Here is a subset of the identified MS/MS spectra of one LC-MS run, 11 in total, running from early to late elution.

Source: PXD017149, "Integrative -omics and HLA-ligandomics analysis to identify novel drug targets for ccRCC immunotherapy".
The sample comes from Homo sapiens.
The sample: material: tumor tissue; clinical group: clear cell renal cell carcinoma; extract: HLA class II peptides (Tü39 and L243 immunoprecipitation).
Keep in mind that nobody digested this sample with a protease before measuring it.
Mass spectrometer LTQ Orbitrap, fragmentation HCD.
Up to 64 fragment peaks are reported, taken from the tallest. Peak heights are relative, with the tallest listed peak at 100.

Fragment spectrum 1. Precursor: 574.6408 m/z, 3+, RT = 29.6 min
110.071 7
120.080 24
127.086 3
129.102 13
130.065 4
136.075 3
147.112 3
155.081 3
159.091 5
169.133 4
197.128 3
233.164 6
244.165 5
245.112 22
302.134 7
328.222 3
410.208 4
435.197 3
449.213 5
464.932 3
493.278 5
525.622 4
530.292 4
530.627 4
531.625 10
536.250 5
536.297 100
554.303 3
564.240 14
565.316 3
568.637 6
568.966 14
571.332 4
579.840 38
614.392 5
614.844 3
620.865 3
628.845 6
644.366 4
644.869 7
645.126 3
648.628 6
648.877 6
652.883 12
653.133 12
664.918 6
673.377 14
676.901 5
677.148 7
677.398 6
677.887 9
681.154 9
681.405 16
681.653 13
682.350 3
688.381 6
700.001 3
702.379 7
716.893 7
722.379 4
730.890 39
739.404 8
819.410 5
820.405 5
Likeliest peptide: DYREKRARVVFGPE (0.90)
Modifications: none
Precursor mass error: -0.2 ppm
Intensity explained: 52%
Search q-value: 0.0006
From protein: Major vault protein (MVP, Q14764)
Taxon: Homo sapiens
Peak identities: 120.080 -> immonium F, 136.075 -> immonium Y, 245.112 -> y2, 302.134 -> y3, 435.197 -> b3, 449.213 -> int. YRE, 536.297 -> y13^3, 564.240 -> b4, 568.637 -> precursor-18^3, 568.966 -> precursor-17^3, 571.332 -> y10-17^2, 579.840 -> y10^2, 628.845 -> b10-17^2, 644.366 -> y11^2, 702.379 -> b11-17^2, 730.890 -> b12-17^2, 739.404 -> b12^2

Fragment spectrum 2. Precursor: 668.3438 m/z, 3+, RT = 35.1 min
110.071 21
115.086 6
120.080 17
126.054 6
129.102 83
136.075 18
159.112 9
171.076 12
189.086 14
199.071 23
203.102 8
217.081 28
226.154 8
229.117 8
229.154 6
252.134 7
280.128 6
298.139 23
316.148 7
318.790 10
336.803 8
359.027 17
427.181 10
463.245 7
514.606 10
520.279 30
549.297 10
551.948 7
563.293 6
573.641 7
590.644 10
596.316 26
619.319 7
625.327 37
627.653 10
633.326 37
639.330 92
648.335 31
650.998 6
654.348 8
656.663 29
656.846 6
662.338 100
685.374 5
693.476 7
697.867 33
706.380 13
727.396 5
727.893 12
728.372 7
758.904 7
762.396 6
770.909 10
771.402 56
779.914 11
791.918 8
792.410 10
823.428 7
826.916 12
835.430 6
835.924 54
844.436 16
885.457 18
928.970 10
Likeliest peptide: ESVEFVCKRGYRLSSRS (0.90)
Modifications: none
Precursor mass error: +2.1 ppm
Intensity explained: 52%
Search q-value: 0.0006
From protein: Complement factor H (CFH, P08603)
Taxon: Homo sapiens
Peak identities: 120.080 -> immonium F, 136.075 -> immonium Y, 189.086 -> a2, 199.071 -> b2-18, 217.081 -> b2, 229.117 -> int. VE, 298.139 -> b3-18, 316.148 -> b3, 427.181 -> b4-18, 463.245 -> y8^2, 549.297 -> y5, 563.293 -> y14^3, 596.316 -> y15^3, 625.327 -> y16^3, 648.335 -> y11-17^2, 656.846 -> y11^2, 662.338 -> precursor-18^3, 697.867 -> y12-17^2, 706.380 -> y12^2, 770.909 -> y13-18^2, 771.402 -> y13-17^2, 779.914 -> y13^2, 835.430 -> y14-18^2, 835.924 -> y14-17^2, 844.436 -> y14^2, 885.457 -> y15-17^2, 928.970 -> y16-17^2

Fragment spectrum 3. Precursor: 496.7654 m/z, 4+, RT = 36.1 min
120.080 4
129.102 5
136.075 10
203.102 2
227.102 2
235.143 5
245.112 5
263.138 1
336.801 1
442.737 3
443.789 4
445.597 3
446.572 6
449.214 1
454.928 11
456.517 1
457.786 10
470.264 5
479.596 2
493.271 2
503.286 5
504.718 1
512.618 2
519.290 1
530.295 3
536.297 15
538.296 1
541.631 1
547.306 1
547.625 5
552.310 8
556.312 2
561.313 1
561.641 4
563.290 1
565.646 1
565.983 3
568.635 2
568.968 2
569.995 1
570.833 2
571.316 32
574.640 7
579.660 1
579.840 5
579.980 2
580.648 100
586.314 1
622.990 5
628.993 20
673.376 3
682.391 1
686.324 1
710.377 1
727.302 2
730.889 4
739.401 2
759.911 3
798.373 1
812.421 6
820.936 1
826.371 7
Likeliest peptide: VYDYREKRARVVFGPE (0.99)
Modifications: none
Precursor mass error: -0.1 ppm
Intensity explained: 58%
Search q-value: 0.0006
From protein: Major vault protein (MVP, Q14764)
Taxon: Homo sapiens
Peak identities: 120.080 -> immonium F, 136.075 -> immonium Y, 227.102 -> y2-18, 235.143 -> a2, 245.112 -> y2, 263.138 -> b2, 446.572 -> b10^3, 449.214 -> int. YRE, 479.596 -> b11^3, 512.618 -> b12^3, 536.297 -> y13^3, 561.641 -> b13^3, 570.833 -> y10-18^2, 574.640 -> y14^3, 579.840 -> y10^2, 580.648 -> b14^3, 628.993 -> y15^3, 710.377 -> b11-17^2, 759.911 -> b12-17^2, 798.373 -> a6, 826.371 -> b6

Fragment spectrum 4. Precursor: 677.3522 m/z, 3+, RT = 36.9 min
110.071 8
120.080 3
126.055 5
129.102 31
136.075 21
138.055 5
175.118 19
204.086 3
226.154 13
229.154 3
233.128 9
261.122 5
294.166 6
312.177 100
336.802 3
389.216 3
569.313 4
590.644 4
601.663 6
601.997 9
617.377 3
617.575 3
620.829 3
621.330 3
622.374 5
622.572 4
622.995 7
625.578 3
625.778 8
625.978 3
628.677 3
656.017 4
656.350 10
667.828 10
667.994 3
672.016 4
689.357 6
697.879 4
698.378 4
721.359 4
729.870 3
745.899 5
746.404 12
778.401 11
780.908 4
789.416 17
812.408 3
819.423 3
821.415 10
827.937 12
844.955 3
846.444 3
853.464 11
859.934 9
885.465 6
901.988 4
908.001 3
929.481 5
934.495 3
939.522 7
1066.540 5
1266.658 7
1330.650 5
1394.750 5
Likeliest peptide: YPKSLHM(ox)YANRLLDHR (0.90)
Modifications: oxidation on M7
Precursor mass error: +1.6 ppm
Intensity explained: 51%
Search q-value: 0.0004
From protein: Apolipoprotein B-100 (APOB, P04114)
Taxon: Homo sapiens
Peak identities: 110.071 -> immonium H, 136.075 -> immonium Y, 175.118 -> y1, 233.128 -> a2, 261.122 -> b2, 294.166 -> y2-18, 312.177 -> y2, 389.216 -> b3, 590.644 -> y14^3, 622.995 -> y15^3, 656.017 -> precursor-64^3, 656.350 -> precursor-64^3+i, 689.357 -> y11-64^2, 721.359 -> y11^2, 789.416 -> y13-64^2, 812.408 -> y13-18^2, 821.415 -> y13^2, 853.464 -> y14-64^2, 859.934 -> b14^2, 885.465 -> y14^2

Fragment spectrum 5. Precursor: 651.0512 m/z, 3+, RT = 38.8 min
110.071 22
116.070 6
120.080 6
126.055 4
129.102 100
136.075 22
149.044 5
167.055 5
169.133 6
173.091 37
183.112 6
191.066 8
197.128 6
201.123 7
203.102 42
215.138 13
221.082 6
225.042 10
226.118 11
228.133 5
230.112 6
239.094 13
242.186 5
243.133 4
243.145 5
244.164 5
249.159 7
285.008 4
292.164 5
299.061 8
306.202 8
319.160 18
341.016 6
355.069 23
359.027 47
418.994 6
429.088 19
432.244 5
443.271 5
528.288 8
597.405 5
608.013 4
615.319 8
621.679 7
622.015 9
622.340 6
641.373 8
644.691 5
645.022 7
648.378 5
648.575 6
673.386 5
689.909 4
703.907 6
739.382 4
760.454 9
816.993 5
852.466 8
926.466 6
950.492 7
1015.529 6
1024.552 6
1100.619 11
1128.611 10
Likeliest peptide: INKKIYKIGQGYLIKDG (0.90)
Modifications: none
Precursor mass error: +0.8 ppm
Intensity explained: 13%
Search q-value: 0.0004
From protein: Large ribosomal subunit protein uL3 (RPL3, P39023)
Taxon: Homo sapiens
Peak identities: 136.075 -> immonium Y, 191.066 -> y2, 228.133 -> b2, 319.160 -> y3, 432.244 -> y4, 597.405 -> b5, 703.907 -> b12^2, 760.454 -> b13^2, 816.993 -> b14^2, 950.492 -> y9

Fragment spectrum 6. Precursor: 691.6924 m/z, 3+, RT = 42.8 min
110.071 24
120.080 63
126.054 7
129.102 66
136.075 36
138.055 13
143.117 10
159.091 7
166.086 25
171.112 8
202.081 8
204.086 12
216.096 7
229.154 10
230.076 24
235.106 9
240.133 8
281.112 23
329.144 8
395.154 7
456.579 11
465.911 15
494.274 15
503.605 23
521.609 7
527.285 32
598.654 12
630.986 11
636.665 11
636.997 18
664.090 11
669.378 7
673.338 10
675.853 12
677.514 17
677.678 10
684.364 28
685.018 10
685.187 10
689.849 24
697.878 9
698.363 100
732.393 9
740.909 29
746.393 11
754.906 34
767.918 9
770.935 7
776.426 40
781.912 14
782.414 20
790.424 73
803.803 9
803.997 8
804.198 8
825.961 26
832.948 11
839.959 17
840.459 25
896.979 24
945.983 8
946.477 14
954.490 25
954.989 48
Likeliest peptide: NEKGLFRRGEAHLAVNDF (0.90)
Modifications: none
Precursor mass error: +0.1 ppm
Intensity explained: 48%
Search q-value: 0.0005
From protein: Peptidyl-prolyl cis-trans isomerase FKBP4 (FKBP4, Q02790)
Taxon: Homo sapiens
Peak identities: 110.071 -> immonium H, 120.080 -> immonium F, 166.086 -> y1, 216.096 -> a2, 281.112 -> y2, 329.144 -> int. VND, 395.154 -> y3, 689.849 -> b12-17^2, 698.363 -> b12^2, 746.393 -> b13-17^2, 754.906 -> b13^2, 781.912 -> b14-17^2, 782.414 -> b14-17^2+i, 790.424 -> b14^2, 839.959 -> b15^2, 840.459 -> b15^2+i, 896.979 -> b16^2, 945.983 -> b17-17^2, 946.477 -> b17-17^2+i, 954.490 -> b17^2, 954.989 -> b17^2+i

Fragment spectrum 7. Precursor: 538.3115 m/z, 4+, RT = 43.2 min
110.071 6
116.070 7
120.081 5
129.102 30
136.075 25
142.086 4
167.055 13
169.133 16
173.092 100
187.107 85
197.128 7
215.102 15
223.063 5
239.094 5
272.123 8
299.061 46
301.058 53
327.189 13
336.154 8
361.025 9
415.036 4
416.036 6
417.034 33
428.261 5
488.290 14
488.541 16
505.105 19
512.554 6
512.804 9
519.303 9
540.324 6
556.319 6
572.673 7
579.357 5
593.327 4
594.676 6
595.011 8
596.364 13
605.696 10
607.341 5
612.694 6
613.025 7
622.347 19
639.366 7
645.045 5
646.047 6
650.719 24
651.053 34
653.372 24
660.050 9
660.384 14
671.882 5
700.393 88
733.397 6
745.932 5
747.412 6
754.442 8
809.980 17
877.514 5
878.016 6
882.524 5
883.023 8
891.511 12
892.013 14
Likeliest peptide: DVSRFKAIKARFAKPVYPG (0.90)
Modifications: none
Precursor mass error: +0.4 ppm
Intensity explained: 34%
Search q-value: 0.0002
From protein: Peroxisomal multifunctional enzyme type 2 (HSD17B4, P51659)
Taxon: Homo sapiens
Peak identities: 120.081 -> immonium F, 136.075 -> immonium Y, 173.092 -> y2, 187.107 -> a2, 215.102 -> b2, 336.154 -> y3, 488.290 -> int. KPVY, 519.303 -> int. SRFK, 540.324 -> b14^3, 572.673 -> b15^3, 605.696 -> b16^3, 646.047 -> y17^3, 660.050 -> b17^3, 660.384 -> b17^3+i, 733.397 -> b6, 745.932 -> b13^2, 809.980 -> b14^2

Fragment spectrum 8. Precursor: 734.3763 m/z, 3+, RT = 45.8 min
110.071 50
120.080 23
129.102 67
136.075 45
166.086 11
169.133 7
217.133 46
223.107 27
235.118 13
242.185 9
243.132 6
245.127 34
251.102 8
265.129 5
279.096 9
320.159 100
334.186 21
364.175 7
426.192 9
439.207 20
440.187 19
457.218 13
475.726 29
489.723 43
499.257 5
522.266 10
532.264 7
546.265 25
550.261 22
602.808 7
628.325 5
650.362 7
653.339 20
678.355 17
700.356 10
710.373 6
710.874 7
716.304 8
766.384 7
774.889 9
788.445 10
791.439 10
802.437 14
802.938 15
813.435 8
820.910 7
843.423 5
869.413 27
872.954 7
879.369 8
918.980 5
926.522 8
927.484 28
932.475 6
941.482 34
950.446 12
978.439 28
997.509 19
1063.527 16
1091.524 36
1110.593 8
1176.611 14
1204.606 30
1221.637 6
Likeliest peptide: YDGSHRYVILKSEPVHPFG (0.99)
Modifications: none
Precursor mass error: +0.2 ppm
Intensity explained: 71%
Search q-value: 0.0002
From protein: Prolow-density lipoprotein receptor-related protein 1 (LRP1, Q07954)
Taxon: Homo sapiens
Peak identities: 110.071 -> immonium H, 120.080 -> immonium F, 136.075 -> immonium Y, 217.133 -> int. PF-28, 223.107 -> y2, 235.118 -> int. HP, 242.185 -> int. LK, 245.127 -> int. PF, 251.102 -> a2, 279.096 -> b2, 320.159 -> y3, 334.186 -> int. PVH, 439.207 -> y4-18, 440.187 -> b7^2, 457.218 -> y4, 489.723 -> b8^2, 499.257 -> y9^2, 546.265 -> b9^2, 602.808 -> b10^2, 653.339 -> y6, 710.373 -> b12^2, 710.874 -> b12^2+i, 716.304 -> b6, 766.384 -> b13-17^2, 774.889 -> b13^2, 869.413 -> y8, 872.954 -> b15^2, 879.369 -> b7, 932.475 -> b16-18^2, 941.482 -> b16^2, 950.446 -> a8, 978.439 -> b8, 997.509 -> y9, 1063.527 -> a9, 1091.524 -> b9, 1110.593 -> y10, 1176.611 -> a10, 1204.606 -> b10

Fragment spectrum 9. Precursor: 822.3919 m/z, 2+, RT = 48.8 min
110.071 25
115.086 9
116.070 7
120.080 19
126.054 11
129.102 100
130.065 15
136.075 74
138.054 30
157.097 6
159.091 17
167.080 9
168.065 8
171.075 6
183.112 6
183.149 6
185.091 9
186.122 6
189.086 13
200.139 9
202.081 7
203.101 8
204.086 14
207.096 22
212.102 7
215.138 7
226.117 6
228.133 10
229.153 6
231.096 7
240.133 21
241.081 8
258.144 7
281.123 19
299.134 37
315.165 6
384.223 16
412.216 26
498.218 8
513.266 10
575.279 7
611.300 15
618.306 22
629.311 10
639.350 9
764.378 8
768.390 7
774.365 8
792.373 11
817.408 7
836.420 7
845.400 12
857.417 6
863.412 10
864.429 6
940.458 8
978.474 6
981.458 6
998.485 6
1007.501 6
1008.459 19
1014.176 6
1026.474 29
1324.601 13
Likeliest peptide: EEEKIYAYPSNITS (0.90)
Modifications: none
Precursor mass error: -2.1 ppm
Intensity explained: 44%
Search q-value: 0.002
From protein: Transmembrane protein 192 (TMEM192, Q8IY95)
Taxon: Homo sapiens
Peak identities: 136.075 -> immonium Y, 189.086 -> y2-18, 207.096 -> y2, 231.096 -> a2, 241.081 -> b2-18, 281.123 -> int. PSN-18, 299.134 -> int. PSN, 315.165 -> int. SNI, 412.216 -> int. PSNI, 498.218 -> b4-18, 513.266 -> int. PSNIT, 611.300 -> b5-18, 618.306 -> y6, 629.311 -> b5, 764.378 -> a6, 774.365 -> b6-18, 792.373 -> b6, 845.400 -> b7-18, 863.412 -> b7, 998.485 -> a8, 1008.459 -> b8-18, 1026.474 -> b8, 1324.601 -> b11

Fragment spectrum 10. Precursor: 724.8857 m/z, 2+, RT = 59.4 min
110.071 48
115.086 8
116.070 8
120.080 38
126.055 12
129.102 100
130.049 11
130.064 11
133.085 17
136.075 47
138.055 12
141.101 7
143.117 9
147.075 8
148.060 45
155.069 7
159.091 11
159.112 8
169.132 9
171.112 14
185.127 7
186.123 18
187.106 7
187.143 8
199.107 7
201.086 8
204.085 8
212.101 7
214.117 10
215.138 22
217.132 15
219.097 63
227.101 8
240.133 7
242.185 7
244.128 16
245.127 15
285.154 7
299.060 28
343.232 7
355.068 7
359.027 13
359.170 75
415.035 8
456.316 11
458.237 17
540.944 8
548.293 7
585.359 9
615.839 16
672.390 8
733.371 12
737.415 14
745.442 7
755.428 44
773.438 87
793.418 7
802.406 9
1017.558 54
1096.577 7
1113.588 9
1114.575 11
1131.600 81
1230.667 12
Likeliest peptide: KLTIESTPFNVAE (0.99)
Modifications: none
Precursor mass error: +0.7 ppm
Intensity explained: 60%
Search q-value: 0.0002
Peak identities: 120.080 -> immonium F, 130.049 -> y1-18, 143.117 -> int. VA-28, 148.060 -> y1, 171.112 -> int. VA, 186.123 -> int. NV-28, 187.143 -> int. LT-28, 199.107 -> int. TP, 201.086 -> y2-18, 214.117 -> int. NV, 215.138 -> int. LT, 217.132 -> int. PF-28, 219.097 -> y2, 242.185 -> b2, 245.127 -> int. PF, 285.154 -> int. NVA, 343.232 -> b3, 359.170 -> int. PFN, 456.316 -> b4, 458.237 -> int. PFNV, 585.359 -> b5, 615.839 -> b11^2, 672.390 -> b6, 745.442 -> a7, 755.428 -> b7-18, 773.438 -> b7, 1017.558 -> b9, 1113.588 -> b10-18, 1114.575 -> b10-17, 1131.600 -> b10, 1230.667 -> b11

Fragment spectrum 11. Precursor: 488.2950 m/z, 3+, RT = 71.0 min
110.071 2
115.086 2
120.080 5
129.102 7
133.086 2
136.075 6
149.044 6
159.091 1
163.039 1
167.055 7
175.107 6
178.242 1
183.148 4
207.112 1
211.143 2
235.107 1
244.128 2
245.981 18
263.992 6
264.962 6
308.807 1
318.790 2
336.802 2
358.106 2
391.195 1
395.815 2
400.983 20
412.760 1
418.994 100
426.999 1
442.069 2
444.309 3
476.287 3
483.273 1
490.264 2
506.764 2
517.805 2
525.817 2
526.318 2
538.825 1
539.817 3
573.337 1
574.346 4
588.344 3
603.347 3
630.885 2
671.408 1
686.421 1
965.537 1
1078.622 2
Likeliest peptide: KDFVLKYALPLVG (0.90)
Modifications: none
Precursor mass error: +2.5 ppm
Intensity explained: 14%
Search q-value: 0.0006
From protein: Protein disulfide-isomerase A4 (PDIA4, P13667)
Taxon: Homo sapiens
Peak identities: 120.080 -> immonium F, 136.075 -> immonium Y, 175.107 -> y2, 244.128 -> b2, 391.195 -> b3, 483.273 -> b8^2, 490.264 -> b4, 539.817 -> b9^2, 588.344 -> b10^2, 603.347 -> b5, 965.537 -> b8, 1078.622 -> b9